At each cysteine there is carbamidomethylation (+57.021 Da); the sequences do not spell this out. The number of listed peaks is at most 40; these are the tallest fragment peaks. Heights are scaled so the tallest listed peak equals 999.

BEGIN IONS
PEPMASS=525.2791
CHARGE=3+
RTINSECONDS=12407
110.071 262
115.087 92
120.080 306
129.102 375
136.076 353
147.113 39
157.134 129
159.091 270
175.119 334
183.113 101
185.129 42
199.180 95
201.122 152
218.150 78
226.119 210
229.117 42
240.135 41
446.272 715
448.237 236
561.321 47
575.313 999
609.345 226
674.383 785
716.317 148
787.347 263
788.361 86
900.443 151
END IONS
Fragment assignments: {"y_1": 175.119, "y_4": 446.272, "y_5": 575.313, "y_6": 674.383, "b_7": 716.317, "b_9": 900.443, "internal AL-CO": 157.134, "internal AL": 185.129, "internal VE-CO": 201.122, "internal VE": 229.117, "internal PAA": 240.135, "Imm-Y": 136.076}
Candidate sequences: {"YGEPTPAALVESALR": "fairly confident"}
Mods: none
Chemical formula: C70H112N18O23
Calculated monoisotopic mass: 1572.8148 Da
Matched intensity: 59%
Backbone bonds with an ion: 5 of 14
Source protein: 4-hydroxy-3-methylbut-2-en-1-yl diphosphate synthase (flavodoxin) (ispG, Q88PJ7)
Protein positions: 149-163
Taxon: Pseudomonas putida
Measured neutral mass: 1572.815 Da

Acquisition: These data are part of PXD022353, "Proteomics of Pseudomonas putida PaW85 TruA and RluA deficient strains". Organism(s): Pseudomonas putida KT2440. Experimental condition: strain: PaW85 (KT2440 isogenic); material: whole cells; genotype: truA deletion; medium: M9 glucose + casamino acids; time: mid-log phase. Digest: trypsin. Spectra from LTQ Orbitrap XL.